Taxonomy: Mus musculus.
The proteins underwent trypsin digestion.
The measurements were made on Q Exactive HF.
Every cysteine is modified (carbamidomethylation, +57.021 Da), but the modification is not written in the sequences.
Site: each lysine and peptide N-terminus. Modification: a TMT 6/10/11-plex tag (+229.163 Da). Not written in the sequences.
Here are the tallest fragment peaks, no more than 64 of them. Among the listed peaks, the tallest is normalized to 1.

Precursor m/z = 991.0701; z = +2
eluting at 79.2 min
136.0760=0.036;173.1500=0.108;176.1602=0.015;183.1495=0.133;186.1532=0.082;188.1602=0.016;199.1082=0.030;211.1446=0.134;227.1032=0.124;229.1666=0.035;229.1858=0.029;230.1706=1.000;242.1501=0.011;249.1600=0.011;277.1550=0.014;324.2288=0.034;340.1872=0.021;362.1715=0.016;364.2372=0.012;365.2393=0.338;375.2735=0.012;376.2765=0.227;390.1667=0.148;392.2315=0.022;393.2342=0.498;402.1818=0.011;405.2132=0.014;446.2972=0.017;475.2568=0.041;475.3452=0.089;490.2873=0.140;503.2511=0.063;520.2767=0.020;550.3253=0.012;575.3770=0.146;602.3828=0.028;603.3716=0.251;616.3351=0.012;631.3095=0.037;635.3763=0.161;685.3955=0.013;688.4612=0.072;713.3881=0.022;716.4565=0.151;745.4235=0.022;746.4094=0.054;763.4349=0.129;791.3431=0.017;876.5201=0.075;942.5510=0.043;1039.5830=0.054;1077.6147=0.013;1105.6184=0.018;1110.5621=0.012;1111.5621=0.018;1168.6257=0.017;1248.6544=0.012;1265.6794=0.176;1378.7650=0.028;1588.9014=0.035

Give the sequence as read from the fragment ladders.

The precursor ion at m/z 991.0701 carries charge 2+, so its neutral mass is 1980.126 Da.

The y ions, taken from the C-terminus, build up from water plus a proton (19.018):
y1 376.2765: +357.2587 = K(+229.16)
y2 475.3452: +99.0687 = V
y3 635.3763: +160.0311 = C(+57.02)
y4 763.4349: +128.0586 = Q
y5 876.5201: +113.0852 = L/I
y6 1039.5830: +163.0629 = Y
y7 1168.6257: +129.0427 = E
y8 1265.6794: +97.0537 = P
y9 1378.7650: +113.0856 = L/I
y11 1588.9014: +210.1364 = a mass that would fit L/I + P
Interval from the last y ion to the full peptide (MH+): 392.23 = Y with the terminal +229.16

b series, N-terminal end first, starting from the mass of a proton (1.007):
b1 393.2342: +392.2269 = Y with the terminal +229.16
b2 490.2873: +97.0531 = P
b3 603.3716: +113.0843 = L/I
b4 716.4565: +113.0849 = L/I
b6 942.5510: +226.0945 = a mass that would fit E + P
b7 1105.6184: +163.0674 = Y

The peptide that matches is YPILPEYLQCVK, with a calculated mass of 1980.116 Da. The mass differences alone cannot distinguish L from I.

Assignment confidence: 99%
Ion assignments:
- 136.0760: imm(Y)
- 183.1495: int(PI-CO)
- 199.1082: int(PE-CO)
- 211.1446: int(PI)
- 227.1032: int(PE)
- 230.1706: tag ion
- 242.1501: int(LQ)
- 249.1600: int(YL-CO)
- 277.1550: int(YL)
- 324.2288: int(PIL)
- 340.1872: int(LPE)
- 365.2393: a1
- 376.2765: y1
- 390.1667: int(PEY)
- 393.2342: b1
- 402.1818: int(LQC)
- 405.2132: int(YLQ)
- 475.3452: y2
- 490.2873: b2
- 503.2511: int(LPEY)
- 550.3253: int(PILPE)
- 575.3770: a3
- 603.3716: b3
- 631.3095: int(PEYLQ)
- 635.3763: y3
- 688.4612: a4
- 713.3881: int(PILPEY)
- 716.4565: b4
- 745.4235: y4-H2O
- 746.4094: y4-NH3
- 763.4349: y4
- 791.3431: int(PEYLQC)
- 876.5201: y5
- 942.5510: b6
- 1039.5830: y6
- 1077.6147: a7
- 1105.6184: b7
- 1168.6257: y7
- 1248.6544: y8-NH3
- 1265.6794: y8
- 1378.7650: y9
- 1588.9014: y11